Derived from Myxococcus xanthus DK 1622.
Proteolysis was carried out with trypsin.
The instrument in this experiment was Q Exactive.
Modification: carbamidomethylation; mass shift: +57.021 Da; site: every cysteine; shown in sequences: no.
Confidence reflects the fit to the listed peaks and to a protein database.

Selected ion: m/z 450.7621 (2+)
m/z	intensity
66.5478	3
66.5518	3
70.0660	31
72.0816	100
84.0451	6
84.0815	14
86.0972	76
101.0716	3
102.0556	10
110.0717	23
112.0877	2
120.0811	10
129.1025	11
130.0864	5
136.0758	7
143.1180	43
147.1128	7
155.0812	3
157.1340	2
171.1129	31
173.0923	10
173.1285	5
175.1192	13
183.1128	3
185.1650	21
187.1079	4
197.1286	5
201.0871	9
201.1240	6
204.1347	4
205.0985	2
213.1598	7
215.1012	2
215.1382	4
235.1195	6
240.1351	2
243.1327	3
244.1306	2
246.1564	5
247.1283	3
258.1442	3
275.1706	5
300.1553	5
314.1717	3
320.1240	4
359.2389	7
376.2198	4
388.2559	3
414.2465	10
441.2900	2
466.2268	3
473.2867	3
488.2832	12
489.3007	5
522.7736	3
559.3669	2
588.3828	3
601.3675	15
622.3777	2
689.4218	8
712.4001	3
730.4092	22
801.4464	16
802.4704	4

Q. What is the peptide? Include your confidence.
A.
#1 VAELELAR, very strong, 99%

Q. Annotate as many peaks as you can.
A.
72.0816	Imm-V
84.0451	Imm-E-H2O
86.0972	Imm-L/I
102.0556	Imm-E
112.0877	Imm-R-NH3
143.1180	a2+
171.1129	b2+
173.0923	int. AE-CO
175.1192	y1+
201.0871	int. AE
215.1382	int. EL-CO
243.1327	int. EL
246.1564	y2+
300.1553	b3+
314.1717	int. AEL
359.2389	y3+
488.2832	y4+
601.3675	y5+
712.4001	y6-H2O+
730.4092	y6+
801.4464	y7+

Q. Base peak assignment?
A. mz=72.0816; ion=Imm-V; description=the immonium ion of valine